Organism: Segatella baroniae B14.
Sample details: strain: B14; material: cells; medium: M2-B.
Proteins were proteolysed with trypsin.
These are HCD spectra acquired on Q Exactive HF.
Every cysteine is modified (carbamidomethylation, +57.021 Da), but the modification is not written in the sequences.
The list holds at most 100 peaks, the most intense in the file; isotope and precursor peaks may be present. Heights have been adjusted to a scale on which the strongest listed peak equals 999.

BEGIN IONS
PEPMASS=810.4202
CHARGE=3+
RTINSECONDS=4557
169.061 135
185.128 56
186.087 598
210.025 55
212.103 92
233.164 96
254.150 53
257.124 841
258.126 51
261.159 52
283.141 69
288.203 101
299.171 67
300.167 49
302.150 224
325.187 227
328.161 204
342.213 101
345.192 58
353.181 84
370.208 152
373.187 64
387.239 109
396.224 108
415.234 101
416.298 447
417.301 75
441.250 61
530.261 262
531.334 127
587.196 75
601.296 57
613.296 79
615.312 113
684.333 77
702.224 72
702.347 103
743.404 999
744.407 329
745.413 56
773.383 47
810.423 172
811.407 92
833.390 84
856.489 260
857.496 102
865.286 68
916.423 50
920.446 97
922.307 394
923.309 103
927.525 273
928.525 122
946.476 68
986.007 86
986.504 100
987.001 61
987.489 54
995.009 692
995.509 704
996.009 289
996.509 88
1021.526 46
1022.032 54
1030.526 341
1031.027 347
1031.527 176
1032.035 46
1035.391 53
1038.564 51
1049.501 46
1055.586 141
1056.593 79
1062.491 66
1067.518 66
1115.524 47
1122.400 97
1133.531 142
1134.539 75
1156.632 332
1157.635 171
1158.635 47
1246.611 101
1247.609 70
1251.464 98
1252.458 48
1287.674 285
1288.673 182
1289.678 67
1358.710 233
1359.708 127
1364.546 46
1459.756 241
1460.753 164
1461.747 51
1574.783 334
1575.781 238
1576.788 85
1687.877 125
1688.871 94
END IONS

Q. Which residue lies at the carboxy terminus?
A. Lysine, written K.

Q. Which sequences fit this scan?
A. ANAIAPGFIDTAMTQALPDDIRK, confident

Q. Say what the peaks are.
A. b2-NH3 at 169.061 | internal AI at 185.128 | b2 at 186.087 | internal FI-CO at 233.164 | b3 at 257.124 | b3 13C at 258.126 | internal FI at 261.159 | internal NAI at 299.171 | internal PGF at 302.150 | a4 at 342.213 | b4-NH3 at 353.181 | b4 at 370.208 | internal APGF at 373.187 | internal PGFI at 415.234 | y3 at 416.298 | y3 13C at 417.301 | b5 at 441.250 | internal PGFID at 530.261 | y6 at 743.404 | y6 13C at 744.407 | y6 13C2 at 745.413 | precursor(3+) at 810.423 | y7 at 856.489 | y7 13C at 857.496 | y8 at 927.525 | y8 13C at 928.525 | y17(2+) at 946.476 | y18-H2O(2+) at 986.007 | y18-H2O(2+) 13C at 986.504 | y18-H2O(2+) 13C2 at 987.001 | y18(2+) at 995.009 | y18(2+) 13C at 995.509 | y18(2+) 13C2 at 996.009 | y18(2+) 13C3 at 996.509 | y19-H2O(2+) at 1021.526 | y19-H2O(2+) 13C at 1022.032 | y19(2+) at 1030.526 | y19(2+) 13C at 1031.027 | y19(2+) 13C2 at 1031.527 | y19(2+) 13C3 at 1032.035 | y9-NH3 at 1038.564 | y9 at 1055.586 | y9 13C at 1056.593 | y10 at 1156.632 | y10 13C at 1157.635 | y10 13C2 at 1158.635 | y11 at 1287.674 | y11 13C at 1288.673 | y11 13C2 at 1289.678 | y12 at 1358.710 | y12 13C at 1359.708 | y13 at 1459.756 | y13 13C at 1460.753 | y13 13C2 at 1461.747 | y14 at 1574.783 | y14 13C at 1575.781 | y14 13C2 at 1576.788 | y15 at 1687.877 | y15 13C at 1688.871